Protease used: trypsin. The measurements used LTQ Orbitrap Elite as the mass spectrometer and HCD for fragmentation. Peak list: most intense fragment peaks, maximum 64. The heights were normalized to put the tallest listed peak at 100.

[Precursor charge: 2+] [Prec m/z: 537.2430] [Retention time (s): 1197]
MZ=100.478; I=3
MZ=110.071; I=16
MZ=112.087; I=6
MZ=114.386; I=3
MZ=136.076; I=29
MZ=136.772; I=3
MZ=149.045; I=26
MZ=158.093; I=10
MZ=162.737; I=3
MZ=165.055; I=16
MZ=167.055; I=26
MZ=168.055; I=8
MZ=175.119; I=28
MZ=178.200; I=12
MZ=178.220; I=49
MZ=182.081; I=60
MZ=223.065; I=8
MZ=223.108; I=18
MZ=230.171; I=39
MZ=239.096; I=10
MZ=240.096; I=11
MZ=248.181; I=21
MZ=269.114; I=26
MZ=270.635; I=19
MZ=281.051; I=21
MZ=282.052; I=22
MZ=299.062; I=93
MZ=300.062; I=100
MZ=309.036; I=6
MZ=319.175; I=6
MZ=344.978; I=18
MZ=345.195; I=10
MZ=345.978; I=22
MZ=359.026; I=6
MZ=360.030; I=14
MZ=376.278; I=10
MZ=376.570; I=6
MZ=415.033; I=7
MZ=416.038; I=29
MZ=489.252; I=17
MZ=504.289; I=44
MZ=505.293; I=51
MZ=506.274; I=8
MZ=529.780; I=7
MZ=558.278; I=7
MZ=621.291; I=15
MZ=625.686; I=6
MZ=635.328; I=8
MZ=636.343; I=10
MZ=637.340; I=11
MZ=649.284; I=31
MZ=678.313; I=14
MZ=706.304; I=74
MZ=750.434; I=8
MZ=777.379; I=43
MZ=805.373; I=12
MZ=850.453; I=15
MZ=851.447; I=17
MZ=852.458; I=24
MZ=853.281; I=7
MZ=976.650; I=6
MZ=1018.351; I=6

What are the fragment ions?
136.076: immonium Y, 182.081: y1, 230.171: whole tag, 269.114: y2, 345.195: b1, 489.252: b3, 621.291: a4, 649.284: b4, 678.313: a5, 706.304: b5, 777.379: a6, 805.373: b6

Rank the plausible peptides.
(tmt)-DGSC(cam)GVSY
Chance of being right: 0.99

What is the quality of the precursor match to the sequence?
Computed m/z 537.2422, giving +1.5 ppm error.

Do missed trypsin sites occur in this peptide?
No missed sites.

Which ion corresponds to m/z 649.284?
The ion b4 gives the peak at m/z 649.284; it corresponds to the first 4 residues (DGSC), charge 1+.